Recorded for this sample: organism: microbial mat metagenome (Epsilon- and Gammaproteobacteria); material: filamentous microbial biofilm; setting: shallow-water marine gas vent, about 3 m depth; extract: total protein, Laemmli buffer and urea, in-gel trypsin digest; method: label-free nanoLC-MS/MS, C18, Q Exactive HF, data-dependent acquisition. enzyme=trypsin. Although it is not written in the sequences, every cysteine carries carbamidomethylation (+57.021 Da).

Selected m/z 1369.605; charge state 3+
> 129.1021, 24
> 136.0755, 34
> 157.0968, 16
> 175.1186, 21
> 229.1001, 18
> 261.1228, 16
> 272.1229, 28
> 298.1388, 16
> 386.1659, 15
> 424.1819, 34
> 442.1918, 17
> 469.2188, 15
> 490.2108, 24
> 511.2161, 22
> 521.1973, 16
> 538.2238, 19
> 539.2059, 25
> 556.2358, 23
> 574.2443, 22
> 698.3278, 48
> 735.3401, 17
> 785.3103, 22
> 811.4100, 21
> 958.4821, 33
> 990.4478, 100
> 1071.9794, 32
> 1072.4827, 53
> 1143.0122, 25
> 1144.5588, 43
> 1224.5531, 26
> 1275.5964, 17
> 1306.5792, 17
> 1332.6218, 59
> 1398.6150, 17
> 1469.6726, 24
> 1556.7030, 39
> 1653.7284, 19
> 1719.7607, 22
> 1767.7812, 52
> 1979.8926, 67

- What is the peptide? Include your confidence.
  1. GVDSSNPM[Oxidation]FNVFANYYAAYPYYSHGMWFITQMYR (confident)

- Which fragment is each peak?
  990.4478 y15 2+ | 1979.8926 y15 | 1332.6218 y10 | 1072.4827 y16 2+ M+1 | 698.3278 y5 | 1144.5588 y8 | 1556.7030 y12 | 424.1819 int. YPY | 136.0755 Y immonium | 958.4821 y7 | 1071.9794 y16 2+ | 272.1229 b3 | 1224.5531 y19 2+ | 1143.0122 y18 2+ | 1469.6726 y11 | 129.1021 a2 | 1719.7607 y13 | 511.2161 int. PYYS | 175.1186 y1 | 811.4100 y6 | 735.3401 y11 2+ | 1275.5964 y9 | 1398.6150 y22 2+ | 261.1228 int. YP | 157.0968 b2 | 469.2188 y3 | 386.1659 int. SSNP

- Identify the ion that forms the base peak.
  You are looking at y15 2+ at m/z 990.4478, which corresponds to the last 15 residues (PYYSHGMWFITQMYR), charge 2+.

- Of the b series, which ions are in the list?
  b2 and b3.

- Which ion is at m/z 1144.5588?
  At m/z 1144.5588: y8, corresponding to the last 8 residues (WFITQMYR), charge 1+.

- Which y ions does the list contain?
  y1, y3, y5, y6, y7, y8, y9, y10, y11, y12, y13, y15, y16, y18, y19 and y22.